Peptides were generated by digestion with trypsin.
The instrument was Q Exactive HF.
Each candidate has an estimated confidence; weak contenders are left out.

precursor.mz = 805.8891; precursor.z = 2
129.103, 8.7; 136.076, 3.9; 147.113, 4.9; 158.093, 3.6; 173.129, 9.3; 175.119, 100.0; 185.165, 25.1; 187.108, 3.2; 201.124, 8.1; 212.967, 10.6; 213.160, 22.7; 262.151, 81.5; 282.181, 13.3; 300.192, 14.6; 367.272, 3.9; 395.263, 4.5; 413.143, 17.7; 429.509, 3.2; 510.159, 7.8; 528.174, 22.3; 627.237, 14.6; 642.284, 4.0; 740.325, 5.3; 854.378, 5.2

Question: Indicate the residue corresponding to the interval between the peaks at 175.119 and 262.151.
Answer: The distance between the peaks is 87.032, which fits the residue mass of serine (S), 87.032.

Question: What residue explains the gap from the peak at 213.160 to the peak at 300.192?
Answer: It works out to 87.032, which fits serine (S) (residue mass 87.032).

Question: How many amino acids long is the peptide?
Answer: It has 14 residues.

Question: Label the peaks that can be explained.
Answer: y1 = 175.12 | y2 = 262.15 | y3 = 413.14 | y4 = 528.17 | y5 = 627.24 | y6 = 740.33 | b2 = 213.16 | b3 = 300.19 | y1-17 = 158.09 | y4-18 = 510.16 | b3-18 = 282.18 | b4-18 = 395.26 | a2 = 185.17 | internal SL-28 = 173.13 | internal VS = 187.11 | internal SL = 201.12

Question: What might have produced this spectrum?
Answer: {"LVSLSEQNLVDC(triox)SR": "85%"}

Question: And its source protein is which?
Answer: Procathepsin L (CTSL, P25975), residues 158 to 171 (other genes whose proteins hold it: 1).

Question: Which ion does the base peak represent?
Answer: The signal at m/z 175.119 corresponds to y1, namely the last residue (R), charge 1+.

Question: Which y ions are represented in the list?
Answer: y1, y2, y3, y4, y5 and y6.

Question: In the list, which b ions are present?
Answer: b2 and b3.